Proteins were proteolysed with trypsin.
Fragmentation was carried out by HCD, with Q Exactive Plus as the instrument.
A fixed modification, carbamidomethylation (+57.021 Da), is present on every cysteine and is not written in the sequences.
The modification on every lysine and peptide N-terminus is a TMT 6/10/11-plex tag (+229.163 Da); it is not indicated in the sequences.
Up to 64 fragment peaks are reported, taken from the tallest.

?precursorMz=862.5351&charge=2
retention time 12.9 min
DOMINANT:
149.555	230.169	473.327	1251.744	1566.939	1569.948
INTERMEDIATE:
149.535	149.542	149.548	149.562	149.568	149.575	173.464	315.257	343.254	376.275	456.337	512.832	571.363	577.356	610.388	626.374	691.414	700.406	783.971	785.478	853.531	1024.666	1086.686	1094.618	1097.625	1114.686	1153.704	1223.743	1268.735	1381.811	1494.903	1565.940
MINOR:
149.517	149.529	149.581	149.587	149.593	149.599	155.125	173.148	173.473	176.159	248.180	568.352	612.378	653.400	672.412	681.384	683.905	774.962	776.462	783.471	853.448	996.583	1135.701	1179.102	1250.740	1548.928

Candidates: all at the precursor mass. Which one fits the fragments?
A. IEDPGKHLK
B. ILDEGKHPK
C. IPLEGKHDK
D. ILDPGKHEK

Final answer: B, ILDEGKHPK. In terms of matched b and y ions, the counts are 4 for A, 17 for B, 4 for C and 10 for D.

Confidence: very strong, 99%
What each peak is: y2 (473.33), intact tag (230.17), b7 (1251.74), b3 (571.36), b6 (1114.69), y6 (1153.70), y6^2 (577.36), b1 (343.25), y8 (1381.81), b7^2 (626.37), p-H2O^2 (853.53), y5 (1024.67), a1 (315.26), y5^2 (512.83), b4 (700.41), a7 (1223.74), y3 (610.39), y7 (1268.74), b2 (456.34), y1 (376.28), y8^2 (691.41), a6 (1086.69), y6-H2O^2 (568.35), int EGKH (681.38), a4 (672.41), y6-H2O (1135.70)